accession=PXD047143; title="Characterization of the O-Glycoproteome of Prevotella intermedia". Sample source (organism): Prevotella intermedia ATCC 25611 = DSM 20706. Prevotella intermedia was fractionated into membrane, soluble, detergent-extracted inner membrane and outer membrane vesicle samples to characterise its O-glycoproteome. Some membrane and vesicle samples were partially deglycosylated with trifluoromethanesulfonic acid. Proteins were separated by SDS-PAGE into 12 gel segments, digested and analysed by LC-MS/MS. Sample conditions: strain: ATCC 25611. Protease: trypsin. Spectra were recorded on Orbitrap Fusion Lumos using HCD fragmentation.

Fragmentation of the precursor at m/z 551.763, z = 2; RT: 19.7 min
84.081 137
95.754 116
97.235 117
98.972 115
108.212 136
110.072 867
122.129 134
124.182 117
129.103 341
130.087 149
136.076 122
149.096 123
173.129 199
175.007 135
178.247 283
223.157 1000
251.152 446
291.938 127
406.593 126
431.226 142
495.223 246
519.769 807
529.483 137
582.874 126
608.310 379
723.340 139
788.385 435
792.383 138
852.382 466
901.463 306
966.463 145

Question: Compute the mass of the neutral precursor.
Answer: A neutral mass of 1101.511 Da follows from (m/z − 1.00728) × 2.

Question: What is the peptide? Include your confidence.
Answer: {"HIEDLM(+15.99)NSK": "high, 99%"}

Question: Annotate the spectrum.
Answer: 723.340 (y6) | 852.382 (y7) | 251.152 (b2) | 495.223 (b4) | 608.310 (b5) | 129.103 (y1-H2O) | 130.087 (y1-NH3) | 431.226 (y4-CH4SO) | 788.385 (y7-CH4SO) | 223.157 (a2) | 519.769 (precursor-CH4SO^2) | 84.081 (Imm-K-NH3) | 110.072 (Imm-H)

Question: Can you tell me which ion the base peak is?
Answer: The signal at m/z 223.157 is annotated a2: the first 2 residues (HI), charge 1+, minus CO.

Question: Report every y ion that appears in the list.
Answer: y6 and y7.